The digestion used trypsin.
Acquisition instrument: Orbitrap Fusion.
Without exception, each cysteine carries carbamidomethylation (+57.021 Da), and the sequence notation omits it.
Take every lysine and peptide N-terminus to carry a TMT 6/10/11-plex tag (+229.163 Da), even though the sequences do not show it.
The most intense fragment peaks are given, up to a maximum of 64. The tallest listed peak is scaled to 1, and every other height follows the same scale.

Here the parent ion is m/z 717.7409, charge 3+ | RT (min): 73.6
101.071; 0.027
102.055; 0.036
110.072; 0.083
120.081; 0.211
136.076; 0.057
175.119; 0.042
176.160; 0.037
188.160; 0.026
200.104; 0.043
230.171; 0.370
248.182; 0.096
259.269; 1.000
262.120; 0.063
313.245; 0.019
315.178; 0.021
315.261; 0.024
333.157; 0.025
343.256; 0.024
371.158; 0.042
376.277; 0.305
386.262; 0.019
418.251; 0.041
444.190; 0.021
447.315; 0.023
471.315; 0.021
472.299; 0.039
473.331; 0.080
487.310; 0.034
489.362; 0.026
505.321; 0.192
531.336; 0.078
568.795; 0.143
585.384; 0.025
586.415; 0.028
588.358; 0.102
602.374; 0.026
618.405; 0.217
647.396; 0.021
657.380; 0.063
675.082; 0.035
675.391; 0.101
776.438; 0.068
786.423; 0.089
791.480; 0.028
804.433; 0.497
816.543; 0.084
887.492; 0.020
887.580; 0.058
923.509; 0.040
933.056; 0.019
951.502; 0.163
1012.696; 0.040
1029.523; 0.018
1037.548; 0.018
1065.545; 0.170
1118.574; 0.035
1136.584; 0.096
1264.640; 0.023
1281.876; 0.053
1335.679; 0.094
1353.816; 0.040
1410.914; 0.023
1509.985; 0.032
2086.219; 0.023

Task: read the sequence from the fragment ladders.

From precursor m/z 717.7409 and charge 3+, the neutral mass comes to 2150.201 Da.

y ladder (C-terminus first), start = water + proton (19.018):
y1 376.277: +357.259 = K(+229.16)
y2 505.321: +129.044 = E
y3 618.405: +113.084 = L/I
y5 816.543: +198.138 = a mass that would fit V + V
y6 887.580: +71.037 = A
Delta mass, final y ion to intact peptide (MH+): 1263.63 = a gap (residues unknown)

Start at 1.007 (a proton) and follow the b series from the N-terminus:
b2 418.251: +417.244 = a gap that could be G + M, or S + T, after taking off the terminal +229.16
b3 531.336: +113.085 = L/I
b4 588.358: +57.022 = G
b5 675.391: +87.033 = S
b6 804.433: +129.042 = E
b7 951.502: +147.069 = F
b8 1065.545: +114.043 = N
b9 1136.584: +71.039 = A
b10 1264.640: +128.056 = Q
b11 1335.679: +71.039 = A

Sequence with mass gaps: [417.244 Da]LGSEFNAQA[198.138 Da]LEK. L stands for leucine or isoleucine, which have the same mass.

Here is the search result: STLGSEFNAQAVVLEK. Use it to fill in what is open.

417.244 Da is (tmt)-ST, whose residues add up to 417.243.
198.138 Da is VV, whose residues add up to 198.137.
Peptide mass: 2150.199 Da (calculated).

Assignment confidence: 99%
Marked peaks: {"101.071": "Q immonium", "102.055": "E immonium", "120.081": "F immonium", "200.104": "internal AQ", "230.171": "cleaved tag", "262.120": "internal FN", "333.157": "internal FNA", "376.277": "y1", "418.251": "b2", "487.310": "y2-18", "505.321": "y2", "531.336": "b3", "588.358": "b4", "618.405": "y3", "647.396": "a5", "657.380": "b5-18", "675.391": "b5", "776.438": "a6", "786.423": "b6-18", "804.433": "b6", "816.543": "y5", "887.580": "y6", "923.509": "a7", "951.502": "b7", "1037.548": "a8", "1065.545": "b8", "1118.574": "b9-18", "1136.584": "b9", "1264.640": "b10", "1335.679": "b11"}